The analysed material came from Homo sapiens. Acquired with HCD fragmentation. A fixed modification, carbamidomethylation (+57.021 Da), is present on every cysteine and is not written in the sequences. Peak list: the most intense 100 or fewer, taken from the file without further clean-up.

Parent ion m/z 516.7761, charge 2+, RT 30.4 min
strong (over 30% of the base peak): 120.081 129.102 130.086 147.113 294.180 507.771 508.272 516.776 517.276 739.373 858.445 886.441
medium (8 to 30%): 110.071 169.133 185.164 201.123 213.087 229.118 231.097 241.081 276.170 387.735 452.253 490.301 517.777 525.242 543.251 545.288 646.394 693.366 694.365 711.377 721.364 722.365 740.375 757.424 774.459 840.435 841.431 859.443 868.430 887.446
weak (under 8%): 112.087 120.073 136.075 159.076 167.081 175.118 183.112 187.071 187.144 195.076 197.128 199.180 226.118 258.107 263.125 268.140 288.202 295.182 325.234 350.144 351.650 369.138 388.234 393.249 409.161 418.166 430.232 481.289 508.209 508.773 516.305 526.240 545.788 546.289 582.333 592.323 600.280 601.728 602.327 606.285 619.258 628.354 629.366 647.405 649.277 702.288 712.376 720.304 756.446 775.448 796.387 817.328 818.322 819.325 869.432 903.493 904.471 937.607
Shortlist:
* EEQRPVFK [99%]
Modified residues: none; Chemical formula: C46H73N13O14; Mass error: -2.3 ppm; From protein: KICSTOR complex protein ITFG2 (ITFG2, Q969R8); Location: 113-120; Species: Homo sapiens; Precursor neutral mass: 1031.538 Da
Fragment annotation: y1 = 147.113, y2 = 294.180, y3 = 393.249, y4 = 490.301, y6 = 774.459, y6²⁺ = 387.735, y7 = 903.493, y7²⁺ = 452.253, b4 = 543.251, b6 = 739.373, b7 = 886.441, y1-H2O = 129.102, y1-NH3 = 130.086, y2-H2O = 276.170, b2-H2O = 241.081, b3-H2O = 369.138, b4-H2O = 525.242, b4-H2O²⁺ = 263.125, b6-H2O = 721.364, b7-H2O = 868.430, a2 = 231.097, a6 = 711.377, a7 = 858.445, parent-H2O²⁺ = 507.771, parent²⁺ = 516.776, int PV-CO = 169.133, int PV = 197.128, int EQ = 258.107, int QRPV = 481.289, R-NH3 immonium = 112.087, F immonium = 120.081, y2 13C = 295.182, y6²⁺ 13C = 388.234, parent-H2O²⁺ 13C = 508.272, parent-H2O²⁺ 13C2 = 508.773, parent²⁺ 13C = 517.276, parent²⁺ 13C2 = 517.777, b4-H2O 13C = 526.240, a6 13C = 712.376, b6-H2O 13C = 722.365, b6 13C = 740.375, a7 13C = 859.443, b7-H2O 13C = 869.432, b7 13C = 887.446